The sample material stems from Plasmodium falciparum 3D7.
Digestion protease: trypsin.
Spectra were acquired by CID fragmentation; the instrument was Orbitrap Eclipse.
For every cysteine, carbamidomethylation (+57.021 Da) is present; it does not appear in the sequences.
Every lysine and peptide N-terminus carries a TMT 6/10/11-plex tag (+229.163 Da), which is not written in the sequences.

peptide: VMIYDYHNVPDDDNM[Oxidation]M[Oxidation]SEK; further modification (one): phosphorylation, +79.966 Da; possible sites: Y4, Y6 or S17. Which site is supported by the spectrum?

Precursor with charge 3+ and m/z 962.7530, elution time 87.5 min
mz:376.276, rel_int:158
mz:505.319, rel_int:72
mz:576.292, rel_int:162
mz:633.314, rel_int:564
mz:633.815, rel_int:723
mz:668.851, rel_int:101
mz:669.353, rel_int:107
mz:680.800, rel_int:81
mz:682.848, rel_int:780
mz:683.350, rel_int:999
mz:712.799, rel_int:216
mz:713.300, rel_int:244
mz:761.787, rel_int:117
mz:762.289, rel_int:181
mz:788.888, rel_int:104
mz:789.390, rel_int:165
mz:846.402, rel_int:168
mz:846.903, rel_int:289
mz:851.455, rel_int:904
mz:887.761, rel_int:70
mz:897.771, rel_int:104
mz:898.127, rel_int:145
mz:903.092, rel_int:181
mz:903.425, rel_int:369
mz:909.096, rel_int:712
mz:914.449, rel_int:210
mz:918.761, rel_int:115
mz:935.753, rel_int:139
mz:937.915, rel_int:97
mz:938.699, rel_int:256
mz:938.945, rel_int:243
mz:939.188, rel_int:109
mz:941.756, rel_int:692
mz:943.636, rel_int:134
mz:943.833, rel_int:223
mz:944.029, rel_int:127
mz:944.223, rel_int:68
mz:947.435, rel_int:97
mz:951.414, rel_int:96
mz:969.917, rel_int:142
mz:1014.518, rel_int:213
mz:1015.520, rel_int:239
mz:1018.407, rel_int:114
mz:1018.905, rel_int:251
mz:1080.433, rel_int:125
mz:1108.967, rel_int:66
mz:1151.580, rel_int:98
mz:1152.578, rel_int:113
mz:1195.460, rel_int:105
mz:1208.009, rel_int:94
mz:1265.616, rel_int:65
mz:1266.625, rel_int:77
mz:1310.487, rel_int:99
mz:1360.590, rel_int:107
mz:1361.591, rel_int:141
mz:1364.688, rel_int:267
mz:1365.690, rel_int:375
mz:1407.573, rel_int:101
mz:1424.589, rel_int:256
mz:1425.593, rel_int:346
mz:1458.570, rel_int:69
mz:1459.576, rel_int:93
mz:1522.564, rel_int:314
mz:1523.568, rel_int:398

Localization to S17 is in line with b8++ at 633.314, b9++ at 682.848 and y10 at 1522.564; localization to Y6 is not. A modification at S17 accounts for b8++ at 633.314, b9++ at 682.848 and b5 at 851.455, whereas one at Y4 does not. S17 carries the modification: VMIYDYHNVPDDDNM[Oxidation]M[Oxidation]S[Phospho]EK.

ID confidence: very high, 99%
Identified fragments:
  376.28 y1
  505.32 y2
  576.29 b7++
  633.31 b8++
  633.82 b8++ iso1
  682.85 b9++
  683.35 b9++ iso1
  712.80 y10-H3PO4++
  713.30 y10-H3PO4++ iso1
  761.79 y10++
  762.29 y10++ iso1
  788.89 b11++
  789.39 b11++ iso1
  846.40 b12++
  846.90 b12++ iso1
  851.46 b5
  1014.52 b6
  1015.52 b6 iso1
  1018.41 y14++
  1018.91 y14++ iso1
  1080.43 y6
  1151.58 b7
  1152.58 b7 iso1
  1195.46 y7
  1265.62 b8
  1266.63 b8 iso1
  1310.49 y8
  1364.69 b9
  1365.69 b9 iso1
  1424.59 y10-H3PO4
  1425.59 y10-H3PO4 iso1
  1458.57 y10-CH4SO
  1459.58 y10-CH4SO iso1
  1522.56 y10
  1523.57 y10 iso1